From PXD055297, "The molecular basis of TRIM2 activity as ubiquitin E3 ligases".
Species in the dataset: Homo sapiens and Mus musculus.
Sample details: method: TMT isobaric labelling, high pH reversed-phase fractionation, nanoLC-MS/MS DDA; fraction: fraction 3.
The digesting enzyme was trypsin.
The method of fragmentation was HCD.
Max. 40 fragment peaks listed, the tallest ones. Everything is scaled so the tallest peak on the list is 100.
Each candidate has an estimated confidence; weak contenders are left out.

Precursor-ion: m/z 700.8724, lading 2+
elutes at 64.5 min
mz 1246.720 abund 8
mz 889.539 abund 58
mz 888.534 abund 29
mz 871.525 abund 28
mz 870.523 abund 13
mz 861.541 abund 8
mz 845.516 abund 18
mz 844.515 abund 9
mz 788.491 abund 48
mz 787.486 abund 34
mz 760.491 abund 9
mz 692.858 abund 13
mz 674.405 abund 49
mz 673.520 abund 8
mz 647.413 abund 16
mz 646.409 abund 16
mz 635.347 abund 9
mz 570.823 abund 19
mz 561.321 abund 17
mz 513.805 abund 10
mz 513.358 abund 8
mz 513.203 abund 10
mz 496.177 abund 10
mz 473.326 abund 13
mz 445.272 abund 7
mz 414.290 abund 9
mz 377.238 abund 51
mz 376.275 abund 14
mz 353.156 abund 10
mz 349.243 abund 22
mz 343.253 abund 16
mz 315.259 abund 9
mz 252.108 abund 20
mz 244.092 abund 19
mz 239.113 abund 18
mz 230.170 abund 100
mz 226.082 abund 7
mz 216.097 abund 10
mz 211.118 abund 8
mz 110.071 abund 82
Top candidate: [TMT6plex]-FPSLLTHNEN [99%]
PTMs: a TMT 6/10/11-plex tag on the N-terminus
Formula: C60[13C]4H98N15[15N]O19
Calculated mass: 1399.7299 Da
Mass error: +0.3 ppm
Explained intensity: 54%
Cleavages seen: 5 of 9
Observed mass: 1399.730 Da
Specificity: one end was not made by the enzyme
Order not shown by the fragments: P2-S3, H7-N10
Identified fragments: [(110.07, "H immonium"), (230.17, "whole tag"), (244.09, "y2-H2O"), (349.24, "a1"), (353.16, "internal THN"), (377.24, "b1"), (496.18, "y4-NH3"), (513.20, "y4"), (561.32, "b3"), (646.41, "a4"), (674.41, "b4"), (787.49, "b5"), (870.52, "b6-H2O"), (888.53, "b6")]